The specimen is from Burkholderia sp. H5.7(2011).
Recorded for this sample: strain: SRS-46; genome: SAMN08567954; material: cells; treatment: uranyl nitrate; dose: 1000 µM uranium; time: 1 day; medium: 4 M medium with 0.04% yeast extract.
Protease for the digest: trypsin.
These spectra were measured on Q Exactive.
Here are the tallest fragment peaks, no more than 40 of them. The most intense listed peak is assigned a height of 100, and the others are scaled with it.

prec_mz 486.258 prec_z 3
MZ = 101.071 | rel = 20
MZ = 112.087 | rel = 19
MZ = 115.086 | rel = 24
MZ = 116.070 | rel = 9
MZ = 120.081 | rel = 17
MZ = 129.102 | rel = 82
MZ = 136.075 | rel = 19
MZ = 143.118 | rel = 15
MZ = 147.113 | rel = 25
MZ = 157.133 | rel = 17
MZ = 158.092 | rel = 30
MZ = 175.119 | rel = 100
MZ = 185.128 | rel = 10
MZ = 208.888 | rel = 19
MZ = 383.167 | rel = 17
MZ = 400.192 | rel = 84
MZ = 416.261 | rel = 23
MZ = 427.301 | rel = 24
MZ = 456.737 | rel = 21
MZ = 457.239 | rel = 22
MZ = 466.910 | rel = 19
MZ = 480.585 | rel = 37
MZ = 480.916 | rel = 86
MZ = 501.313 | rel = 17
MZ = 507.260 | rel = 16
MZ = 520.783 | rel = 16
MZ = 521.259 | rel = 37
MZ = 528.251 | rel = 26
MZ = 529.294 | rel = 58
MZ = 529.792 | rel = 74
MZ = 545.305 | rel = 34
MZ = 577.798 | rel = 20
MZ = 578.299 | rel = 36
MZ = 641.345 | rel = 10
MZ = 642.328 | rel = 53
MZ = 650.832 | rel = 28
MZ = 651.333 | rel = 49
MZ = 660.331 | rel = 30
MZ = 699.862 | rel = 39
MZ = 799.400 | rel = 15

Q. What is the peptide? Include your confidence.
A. RGADQLRDELQR - confident

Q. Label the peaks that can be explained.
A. {"101.071": "Imm-Q", "112.087": "Imm-R-NH3", "158.092": "y1-NH3", "175.119": "y1", "383.167": "b4-NH3", "400.192": "b4", "416.261": "y3", "456.737": "b8++", "457.239": "b8++ M+1", "480.585": "precursor-NH3+++", "520.783": "y8-NH3++", "521.259": "b9++", "528.251": "b5", "529.294": "y8++", "529.792": "y8++ M+1", "545.305": "y4", "577.798": "b10++", "578.299": "y9-NH3++", "641.345": "b6", "642.328": "y5-H2O", "650.832": "y11++", "660.331": "y5", "799.400": "y6-NH3"}

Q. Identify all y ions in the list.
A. y1, y3, y4, y5, y8 and y11.

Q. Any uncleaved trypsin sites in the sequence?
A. n = 2; after R1 and R7.

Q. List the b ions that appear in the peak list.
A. b4, b5, b6, b8, b9 and b10.

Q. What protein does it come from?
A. Transcription elongation factor GreA (greA, A0A118CKF4, Burkholderia ubonensis), residues 9 to 20.